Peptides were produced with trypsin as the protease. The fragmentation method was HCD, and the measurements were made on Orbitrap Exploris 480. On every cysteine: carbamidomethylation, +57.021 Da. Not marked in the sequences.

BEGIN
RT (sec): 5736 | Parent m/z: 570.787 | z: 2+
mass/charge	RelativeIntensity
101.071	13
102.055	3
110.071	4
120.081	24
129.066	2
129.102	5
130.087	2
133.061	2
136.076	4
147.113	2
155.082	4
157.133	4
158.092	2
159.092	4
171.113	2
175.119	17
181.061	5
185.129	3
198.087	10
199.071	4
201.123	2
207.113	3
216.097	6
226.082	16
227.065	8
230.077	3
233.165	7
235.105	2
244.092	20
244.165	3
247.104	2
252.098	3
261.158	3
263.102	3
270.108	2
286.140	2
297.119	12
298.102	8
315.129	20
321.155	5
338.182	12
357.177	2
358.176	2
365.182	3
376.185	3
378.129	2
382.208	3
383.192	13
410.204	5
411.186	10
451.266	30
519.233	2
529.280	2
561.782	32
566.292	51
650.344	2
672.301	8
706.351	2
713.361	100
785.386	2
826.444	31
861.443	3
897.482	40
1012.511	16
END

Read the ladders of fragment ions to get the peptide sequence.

Precursor neutral mass is 1139.559 Da (m/z 570.787, charge state 2+).

y series | from C-terminus | start H2O + H+ (19.018):
y1 175.119: +156.101 = R
y2 338.182: +163.063 = Y
y3 451.266: +113.084 = L/I
y4 566.292: +115.026 = D
y5 713.361: +147.069 = F
y6 826.444: +113.083 = L/I
y7 897.482: +71.038 = A
y8 1012.511: +115.029 = D
End of the y ladder to MH+: 128.06 = Q

Reading the b ions from the N-terminus, with a proton (1.007) as the start:
b2 244.092: +243.085 = possibly D + Q, or E + N, or G + W
b3 315.129: +71.037 = A

Peptide match QDALFDIYR; calc. mass 1139.561 Da. Caveat: nothing in these steps tells L from I.

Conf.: almost certain
Interpreted peaks:
a1: 101.071
immonium F: 120.081
immonium Y: 136.076
int(AL-CO): 157.133
y1-NH3: 158.092
y1: 175.119
int(AL): 185.129
a2: 216.097
b2-H2O: 226.082
b2-NH3: 227.065
int(LF-CO): 233.165
int(FD-CO): 235.105
b2: 244.092
int(LF): 261.158
int(FD): 263.102
b3-H2O: 297.119
b3-NH3: 298.102
b3: 315.129
y2-NH3: 321.155
y2: 338.182
int(LFD): 376.185
b4-H2O: 410.204
b4-NH3: 411.186
y3: 451.266
precursor-H2O 2+: 561.782
y4: 566.292
b6-H2O: 672.301
y5: 713.361
b7-H2O: 785.386
y6: 826.444
y7: 897.482
y8: 1012.511